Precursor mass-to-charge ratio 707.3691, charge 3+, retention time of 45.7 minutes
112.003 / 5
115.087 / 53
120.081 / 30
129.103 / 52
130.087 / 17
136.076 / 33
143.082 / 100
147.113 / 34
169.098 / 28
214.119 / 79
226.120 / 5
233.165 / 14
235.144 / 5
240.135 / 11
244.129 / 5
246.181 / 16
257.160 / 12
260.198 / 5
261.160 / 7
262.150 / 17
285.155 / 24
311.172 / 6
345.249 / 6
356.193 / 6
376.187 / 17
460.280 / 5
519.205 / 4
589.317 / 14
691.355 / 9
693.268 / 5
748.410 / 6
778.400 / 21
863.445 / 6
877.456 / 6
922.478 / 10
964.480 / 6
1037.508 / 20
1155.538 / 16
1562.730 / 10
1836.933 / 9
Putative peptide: AAAAAAGDKDKIDGYIEDVVK - high
Chemical formula: C92H150N24O33 | Theoretical neutral mass: 2119.0797 Da | Intensity explained: 66% | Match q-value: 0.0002 | Protein match: Lipoprotein (TPE_2711, S6A292) | Neutral mass: 2119.085 Da
Labelled peaks: 115.09 = a2, 129.10 = y1-18, 130.09 = y1-17, 136.08 = imm(Y), 143.08 = b2, 147.11 = y1, 214.12 = b3, 244.13 = DK internal, 246.18 = y2, 257.16 = a4, 285.16 = b4, 345.25 = y3, 356.19 = b5, 460.28 = y4, 589.32 = y5, 922.48 = y8, 1037.51 = y9

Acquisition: Sample conditions: organism: Treponema pedis; material: cell pellet. Proteins were proteolysed with trypsin. Tandem mass spectra were obtained on Q Exactive.